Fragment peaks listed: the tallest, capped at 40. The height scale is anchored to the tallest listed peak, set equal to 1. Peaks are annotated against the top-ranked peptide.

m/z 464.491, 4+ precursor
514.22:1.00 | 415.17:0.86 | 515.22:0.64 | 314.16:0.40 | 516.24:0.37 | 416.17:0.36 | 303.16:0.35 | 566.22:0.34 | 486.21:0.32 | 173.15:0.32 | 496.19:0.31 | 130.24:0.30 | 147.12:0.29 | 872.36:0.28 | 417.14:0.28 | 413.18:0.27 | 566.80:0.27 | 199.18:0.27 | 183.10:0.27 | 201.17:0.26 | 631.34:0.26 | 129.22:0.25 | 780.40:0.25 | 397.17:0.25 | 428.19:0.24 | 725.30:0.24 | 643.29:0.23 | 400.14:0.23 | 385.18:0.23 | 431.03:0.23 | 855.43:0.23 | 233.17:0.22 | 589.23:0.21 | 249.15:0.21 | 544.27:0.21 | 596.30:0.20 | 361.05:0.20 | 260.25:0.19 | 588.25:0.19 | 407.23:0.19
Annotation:
| m/z | ion |
|---|---|
| 147.12 | y1 +K |
| 260.25 | y2 +I |
| 407.23 | y3 +F |
| 544.27 | y4 +H |
| 631.34 | y5 +S |
| 855.43 | y7 +SH |
| 428.19 | y7 2+ |
| 566.22 | y9 2+ +FE |
| 199.18 | b2 +TP |
| 415.17 | b4 +TD |
| 514.22 | b5 +V |
| 725.30 | b13 2+ |
| 397.17 | b4-H2O |
| 496.19 | b5-H2O |
| 486.21 | a5 |
Peptide call: TPTDVPLFESHSHFIK (almost certain)
Calculated monoisotopic mass: 1853.9312 Da
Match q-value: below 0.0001
Measured neutral mass: 1853.935 Da
Order not shown by the fragments: T1-P2, T3-D4, P6-L7, F8-E9, S10-H11

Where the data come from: The specimen is from Trichodesmium erythraeum IMS101. Digestion of the proteins employed trypsin. Spectra were acquired on Orbitrap Fusion. The fragment scans are low resolution (about ±0.5 m/z).